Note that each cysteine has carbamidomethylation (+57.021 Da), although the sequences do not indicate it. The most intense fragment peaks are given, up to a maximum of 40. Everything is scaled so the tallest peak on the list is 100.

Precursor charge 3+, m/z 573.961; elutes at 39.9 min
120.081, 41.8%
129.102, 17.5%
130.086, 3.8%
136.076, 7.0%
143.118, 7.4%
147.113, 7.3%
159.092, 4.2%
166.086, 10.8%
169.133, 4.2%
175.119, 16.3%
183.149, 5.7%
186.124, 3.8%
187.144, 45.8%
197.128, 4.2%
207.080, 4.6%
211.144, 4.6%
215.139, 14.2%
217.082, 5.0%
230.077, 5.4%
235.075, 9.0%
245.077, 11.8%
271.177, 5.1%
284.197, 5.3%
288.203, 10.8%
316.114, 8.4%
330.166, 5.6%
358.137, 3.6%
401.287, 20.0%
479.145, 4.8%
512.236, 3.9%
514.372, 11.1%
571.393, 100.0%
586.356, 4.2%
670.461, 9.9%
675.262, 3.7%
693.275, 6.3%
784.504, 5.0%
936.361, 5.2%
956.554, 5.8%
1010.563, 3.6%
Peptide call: TLDEAM(diox)AGDNVGLLLR
Conf.: 90%
Mods: dioxidation on M6 | Elemental formula: C71H122N20O27S | Share of listed intensity explained: 73% | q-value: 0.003 | Protein's organism: Coprothermobacter proteolyticus | Measured neutral mass: 1718.861 Da | Order not shown by the fragments: T1-L2, E4-M6, G8-D9
Fragment assignments: 571.39 y5, 187.14 a2, 401.29 y3, 175.12 y1, 215.14 b2, 245.08 int. DE, 514.37 y4, 288.20 y2, 670.46 y6, 235.08 int. AM(diox), 316.11 int. DEA, 693.28 b6, 956.55 y9, 330.17 b3, 230.08 int. DN, 284.20 int. GLL, 936.36 b9, 271.18 y2-NH3, 217.08 int. DE-CO, 784.50 y7, 479.15 int. DEAM(diox), 207.08 int. AM(diox)-CO, 197.13 b2-H2O, 512.24 b5-H2O, 675.26 b6-H2O, 358.14 int. AGDN, 1010.56 y10-NH3

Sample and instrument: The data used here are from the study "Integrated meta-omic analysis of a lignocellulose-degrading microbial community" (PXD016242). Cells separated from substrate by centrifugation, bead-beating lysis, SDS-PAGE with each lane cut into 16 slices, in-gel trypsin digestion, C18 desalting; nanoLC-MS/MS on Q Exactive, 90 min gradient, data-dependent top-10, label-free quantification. The sample: organism: SEM1b microbial consortium (Ruminiclostridium thermocellum, Coprothermobacter proteolyticus, Methanothermobacter thermautotrophicus and others); material: cells from culture; medium: spruce cellulose medium; time: 38 h. Cleaved with trypsin. Acquired on Q Exactive with HCD.